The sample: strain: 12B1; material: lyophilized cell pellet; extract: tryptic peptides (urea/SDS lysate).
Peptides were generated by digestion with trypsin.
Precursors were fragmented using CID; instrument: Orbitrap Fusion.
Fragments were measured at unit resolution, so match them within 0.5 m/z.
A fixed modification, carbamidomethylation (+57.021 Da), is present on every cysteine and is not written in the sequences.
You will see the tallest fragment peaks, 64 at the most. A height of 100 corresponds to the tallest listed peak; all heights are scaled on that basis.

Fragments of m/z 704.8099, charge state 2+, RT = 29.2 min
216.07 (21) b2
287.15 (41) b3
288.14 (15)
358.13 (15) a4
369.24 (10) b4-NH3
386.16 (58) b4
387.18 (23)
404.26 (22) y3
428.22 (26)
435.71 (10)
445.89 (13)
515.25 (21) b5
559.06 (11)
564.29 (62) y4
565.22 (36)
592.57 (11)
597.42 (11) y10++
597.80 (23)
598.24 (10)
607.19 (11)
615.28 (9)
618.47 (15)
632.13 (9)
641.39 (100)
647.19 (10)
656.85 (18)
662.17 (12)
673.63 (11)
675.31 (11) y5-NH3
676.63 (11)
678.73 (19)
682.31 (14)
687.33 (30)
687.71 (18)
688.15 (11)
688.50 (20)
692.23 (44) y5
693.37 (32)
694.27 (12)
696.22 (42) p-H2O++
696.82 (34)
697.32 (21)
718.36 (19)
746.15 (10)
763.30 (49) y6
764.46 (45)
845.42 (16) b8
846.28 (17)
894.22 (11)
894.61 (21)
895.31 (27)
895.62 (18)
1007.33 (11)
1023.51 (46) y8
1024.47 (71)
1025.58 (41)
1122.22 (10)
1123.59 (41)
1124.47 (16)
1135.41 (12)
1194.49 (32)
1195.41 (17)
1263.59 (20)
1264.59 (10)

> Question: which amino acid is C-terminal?
Lysine, written K.

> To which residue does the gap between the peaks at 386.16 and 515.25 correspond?
Here the gap is 129.09, a match for glutamate (E) with its residue mass of 129.04.

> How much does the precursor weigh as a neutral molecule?
Neutral mass = 2 × (m/z − 1.00728) = 1407.605 Da.

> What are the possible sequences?
SQAVEMAQCEQK (99%)

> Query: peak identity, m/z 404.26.
The peak at m/z 404.26 is y3: the last 3 residues (EQK), charge 1+.

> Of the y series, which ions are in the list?
y3, y4, y5, y6, y8 and y10.

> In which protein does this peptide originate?
SSD domain-containing protein (AB1Y20_002357, A0AB34J942), residues 68 to 79.

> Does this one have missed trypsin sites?
No, none.